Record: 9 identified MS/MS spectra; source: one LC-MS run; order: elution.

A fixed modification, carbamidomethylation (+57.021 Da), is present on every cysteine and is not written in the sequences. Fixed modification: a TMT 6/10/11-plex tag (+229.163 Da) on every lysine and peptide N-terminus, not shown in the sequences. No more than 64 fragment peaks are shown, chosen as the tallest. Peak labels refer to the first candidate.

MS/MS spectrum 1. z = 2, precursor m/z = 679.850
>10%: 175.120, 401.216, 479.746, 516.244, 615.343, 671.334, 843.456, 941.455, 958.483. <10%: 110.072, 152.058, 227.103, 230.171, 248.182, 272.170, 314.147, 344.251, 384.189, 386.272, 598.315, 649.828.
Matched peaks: 175.120 y1, 401.216 y3, 516.244 y4, 386.272 b1, 615.343 b3, 843.456 b5, 958.483 b6, 479.746 b6^2, 384.189 y3-17, 598.315 b3-17, 941.455 b6-17, 671.334 precursor-17^2, 227.103 PE internal, 230.171 tag ion
First choice: RNDLDDPER [confident, 99%]
Modified residues: only the fixed ones | Backbone bonds with an ion: 5 of 8 | Organism: Homo sapiens | Precursor neutral mass: 1357.685 Da

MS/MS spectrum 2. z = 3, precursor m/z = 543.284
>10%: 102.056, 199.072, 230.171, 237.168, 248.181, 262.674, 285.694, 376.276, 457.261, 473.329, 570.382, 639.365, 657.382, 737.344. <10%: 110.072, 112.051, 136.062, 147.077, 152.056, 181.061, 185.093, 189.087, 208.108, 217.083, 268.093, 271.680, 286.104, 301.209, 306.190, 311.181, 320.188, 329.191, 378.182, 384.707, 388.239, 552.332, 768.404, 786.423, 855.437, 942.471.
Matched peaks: 376.276 y1, 473.329 y2, 237.168 y2^2, 570.382 y3, 285.694 y3^2, 301.209 b1, 388.239 b2, 457.261 b3-98, 657.382 b5-98, 737.344 b5-18, 786.423 b6-98, 185.093 SP internal, 189.087 SE-28 internal, 199.072 SE-18 internal, 217.083 SE internal, 102.056 imm E, 230.171 tag ion
First choice: ASS[Phospho]LSESSPPK [fairly confident, 90%] or ASSLS[Phospho]ESSPPK [doubtful, 5%]
Modified residues: phosphorylation on S3 | Backbone bonds with an ion: 5 of 10 | Organism: Homo sapiens | Precursor neutral mass: 1626.830 Da

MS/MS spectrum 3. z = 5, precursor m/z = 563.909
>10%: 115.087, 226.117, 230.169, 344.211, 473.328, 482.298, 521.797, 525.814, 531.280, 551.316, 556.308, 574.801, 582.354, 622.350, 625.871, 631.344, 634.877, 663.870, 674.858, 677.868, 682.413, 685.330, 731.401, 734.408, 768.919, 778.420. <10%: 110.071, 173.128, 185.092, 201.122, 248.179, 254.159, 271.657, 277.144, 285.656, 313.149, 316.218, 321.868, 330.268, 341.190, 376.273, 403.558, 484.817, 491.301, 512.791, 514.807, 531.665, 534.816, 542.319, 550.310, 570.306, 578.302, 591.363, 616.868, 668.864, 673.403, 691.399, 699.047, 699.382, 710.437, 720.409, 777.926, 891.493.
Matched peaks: 376.273 y1, 473.328 y2, 531.280 y7^2, 574.801 y8^2, 631.344 y9^2, 674.858 y10^2, 731.401 y11^2, 344.211 b1, 570.306 b3, 685.330 b4, 521.797 b5^2, 677.868 b8^2, 734.408 b9^2, 777.926 b10^2, 710.437 y5-98, 482.298 y7-98^2, 525.814 y8-98^2, 582.354 y9-98^2, 625.871 y10-98^2, 682.413 y11-98^2, 512.791 b5-18^2, 556.308 b6-18^2, 668.864 b8-18^2, 768.919 b10-18^2, 316.218 a1, 173.128 LS-28 internal, 185.092 SP internal, 201.122 LS internal, 226.117 PQ internal, 254.159 PR internal, 313.149 SPQ internal, 341.190 SPR internal, 699.382 PEDK internal, 230.169 tag ion
First choice: NPEDKSPQLSLSPRPAS[Phospho]PK [fairly confident, 90%] or NPEDKSPQLSLS[Phospho]PRPASPK [doubtful, 5%]
Modified residues: phosphorylation on S17 | Backbone bonds with an ion: 11 of 18 | Organism: Homo sapiens | Precursor neutral mass: 2814.509 Da

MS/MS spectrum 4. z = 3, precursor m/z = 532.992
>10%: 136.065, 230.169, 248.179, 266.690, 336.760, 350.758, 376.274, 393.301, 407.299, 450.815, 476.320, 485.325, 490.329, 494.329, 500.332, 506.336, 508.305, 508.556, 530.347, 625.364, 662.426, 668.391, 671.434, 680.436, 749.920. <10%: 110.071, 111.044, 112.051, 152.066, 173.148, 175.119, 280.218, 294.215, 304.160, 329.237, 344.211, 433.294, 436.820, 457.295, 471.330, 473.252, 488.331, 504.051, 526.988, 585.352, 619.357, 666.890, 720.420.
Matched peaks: 376.274 y1, 433.294 y2, 530.347 y3, 294.215 b1^2, 350.758 b2^2, 407.299 b3^2, 450.815 b4^2, 485.325 b5-98^2, 500.332 precursor-98^3, 526.988 precursor-18^3, 230.169 tag ion
First choice: KLLSS[Phospho]PGK [fairly confident, 95%]
Modified residues: phosphorylation on S5 | Backbone bonds with an ion: 7 of 7 | Organism: Homo sapiens | Precursor neutral mass: 1595.954 Da

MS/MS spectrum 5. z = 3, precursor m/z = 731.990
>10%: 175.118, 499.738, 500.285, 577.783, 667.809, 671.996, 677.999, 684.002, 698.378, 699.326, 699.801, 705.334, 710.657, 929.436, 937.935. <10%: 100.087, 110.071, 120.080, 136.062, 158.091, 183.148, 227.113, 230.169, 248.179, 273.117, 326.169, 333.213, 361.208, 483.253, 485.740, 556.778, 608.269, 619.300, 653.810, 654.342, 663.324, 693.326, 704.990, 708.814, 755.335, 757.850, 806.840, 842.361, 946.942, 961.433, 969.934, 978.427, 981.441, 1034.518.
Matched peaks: 175.118 y1, 698.378 y6, 361.208 b1, 608.269 b3, 755.335 b4, 842.361 b5, 499.738 b6^2, 158.091 y1-17, 273.117 y2-17, 483.253 y4-17, 981.441 b6-17, 699.801 b10-98^2, 961.433 b15-98^2, 333.213 a1, 699.326 precursor-98^3, 710.657 precursor-64^3, 326.169 PLD internal, 120.080 imm F, 230.169 tag ion
First choice: MSCFSRPSM[Oxidation]S[Phospho]PTPLDR [fairly confident, 90%] or MSCFSRPS[Phospho]M[Oxidation]SPTPLDR [doubtful, 5%]
Modified residues: oxidation on M9 and phosphorylation on S10 | Backbone bonds with an ion: 7 of 15 | Organism: Homo sapiens | Precursor neutral mass: 2192.948 Da

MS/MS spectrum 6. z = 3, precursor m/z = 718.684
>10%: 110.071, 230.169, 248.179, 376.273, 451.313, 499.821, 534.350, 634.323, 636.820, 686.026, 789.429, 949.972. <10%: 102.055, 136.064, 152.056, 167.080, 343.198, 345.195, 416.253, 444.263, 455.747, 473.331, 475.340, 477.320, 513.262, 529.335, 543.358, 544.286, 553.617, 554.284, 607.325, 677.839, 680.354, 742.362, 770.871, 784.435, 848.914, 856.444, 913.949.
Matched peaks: 376.273 y1, 477.320 y2, 784.435 y5, 634.323 y9^2, 345.195 b1, 444.263 b2, 607.325 b3, 856.444 y13-98^2, 789.429 b5-98, 636.820 b9-98^2, 686.026 precursor-98^3, 230.169 tag ion
First choice: DVYLS[Phospho]PRDDGYSTK [confident, 99%]
Modified residues: phosphorylation on S5 | Backbone bonds with an ion: 7 of 13 | Precursor neutral mass: 2153.030 Da

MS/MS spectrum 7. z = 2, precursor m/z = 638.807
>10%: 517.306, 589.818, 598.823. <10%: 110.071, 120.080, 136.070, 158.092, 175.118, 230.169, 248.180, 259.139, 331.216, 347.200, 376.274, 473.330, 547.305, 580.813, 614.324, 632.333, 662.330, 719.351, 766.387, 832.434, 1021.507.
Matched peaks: 175.118 y1, 347.200 y3, 517.306 y5, 632.333 y6, 331.216 b1, 158.092 y1-17, 259.139 y2-17, 614.324 y6-18, 547.305 b3-98, 662.330 b4-98, 719.351 b5-98, 832.434 b6-98, 589.818 precursor-98^2, 120.080 imm F, 230.169 tag ion
First choice: TFS[Phospho]DGLATR [confident, 99%]
Modified residues: phosphorylation on S3 | Backbone bonds with an ion: 5 of 8 | Organism: Homo sapiens | Precursor neutral mass: 1275.599 Da

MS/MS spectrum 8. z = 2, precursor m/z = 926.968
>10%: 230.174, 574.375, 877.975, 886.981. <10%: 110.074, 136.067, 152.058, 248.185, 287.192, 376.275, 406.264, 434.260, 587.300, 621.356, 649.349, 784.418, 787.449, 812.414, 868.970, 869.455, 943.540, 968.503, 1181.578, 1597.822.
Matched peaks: 376.275 y1, 574.375 y3, 287.192 b1, 434.260 b2, 649.349 b4, 812.414 b5, 968.503 b7, 787.449 y6-98, 943.540 y8-98, 1181.578 b10-98, 406.264 a2, 621.356 a4, 784.418 a5, 877.975 precursor-98^2
First choice: GFSQYGVSGS[Phospho]PTK [fairly confident, 85%] or GFSQYGVS[Phospho]GSPTK [doubtful, 10%]
Modified residues: phosphorylation on S10 | Backbone bonds with an ion: 7 of 12 | Organism: Homo sapiens | Precursor neutral mass: 1851.921 Da

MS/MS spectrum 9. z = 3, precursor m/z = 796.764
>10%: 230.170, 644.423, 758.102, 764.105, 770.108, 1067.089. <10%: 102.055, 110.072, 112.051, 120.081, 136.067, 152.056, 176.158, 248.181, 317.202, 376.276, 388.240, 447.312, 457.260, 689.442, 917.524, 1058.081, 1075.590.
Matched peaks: 376.276 y1, 447.312 y2, 689.442 y4, 644.423 y7^2, 917.524 y12^2, 317.202 b1, 388.240 b2, 457.260 b3-98, 764.105 precursor-98^3, 102.055 imm E, 230.170 tag ion
First choice: SAS[Phospho]WGSTDQLKEIAK [fairly confident, 95%]
Modified residues: phosphorylation on S3 | Backbone bonds with an ion: 7 of 14 | Organism: Homo sapiens | Precursor neutral mass: 2387.270 Da

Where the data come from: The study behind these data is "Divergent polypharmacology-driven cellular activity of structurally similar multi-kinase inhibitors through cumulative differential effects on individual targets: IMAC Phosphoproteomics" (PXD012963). The sample was obtained from Homo sapiens. H1155 cells treated 3 h with 1 µM drug or DMSO; TMT 6-plex labelling, basic pH reversed-phase fractionation into 12 fractions, IMAC phosphopeptide enrichment; nano C18 LC, 120 min gradient, Q Exactive Plus data-dependent MS/MS. Sample conditions: strain: NCI-H1155; material: cells; health: lung cancer cell line; dose: 1 µM; time: 3 h; extract: IMAC phosphopeptide enrichment; tmt channels: DMSO vehicle, foretinib, cabozantinib (duplicates each). Proteins were cut into peptides with trypsin.